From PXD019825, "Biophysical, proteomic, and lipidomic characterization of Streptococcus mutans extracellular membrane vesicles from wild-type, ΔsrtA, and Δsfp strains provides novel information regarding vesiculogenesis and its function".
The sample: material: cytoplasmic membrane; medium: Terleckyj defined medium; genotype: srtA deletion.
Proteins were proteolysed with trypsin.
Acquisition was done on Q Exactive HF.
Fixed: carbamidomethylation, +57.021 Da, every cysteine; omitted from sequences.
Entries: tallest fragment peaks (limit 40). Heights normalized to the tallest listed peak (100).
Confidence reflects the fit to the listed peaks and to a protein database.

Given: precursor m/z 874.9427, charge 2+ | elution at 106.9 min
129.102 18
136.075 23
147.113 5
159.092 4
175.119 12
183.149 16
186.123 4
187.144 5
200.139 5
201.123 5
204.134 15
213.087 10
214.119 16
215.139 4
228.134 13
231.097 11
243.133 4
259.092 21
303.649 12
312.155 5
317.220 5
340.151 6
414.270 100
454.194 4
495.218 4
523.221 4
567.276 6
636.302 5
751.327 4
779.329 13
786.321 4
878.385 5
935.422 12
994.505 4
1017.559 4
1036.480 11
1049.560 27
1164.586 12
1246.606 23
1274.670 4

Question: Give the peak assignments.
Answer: y1 (147.11), y2 (204.13), y3 (317.22), y4 (414.27), y9 (1049.56), y10 (1164.59), b2 (259.09), y1-H2O (129.10), y2-H2O (186.12), b3-H2O (340.15), b4-H2O (454.19), b5-H2O (567.28), a2 (231.10), int. NL-CO (200.14), int. DP (213.09), int. VN (214.12), int. NL (228.13), int. PDFY (523.22), int. PDFYI (636.30), Imm-Y (136.08)

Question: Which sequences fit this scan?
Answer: {"EEVNLDPDFYIPLGK": "near certain, 99%"}

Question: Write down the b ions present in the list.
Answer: b2.

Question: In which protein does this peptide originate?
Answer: Alpha-ketoacid dehydrogenase subunit beta (IGS65_008295, A0AAX1K1N5), residues 184 to 198.

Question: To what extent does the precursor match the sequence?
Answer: The m/z calculates to 874.9407, so the error is +2.3 ppm.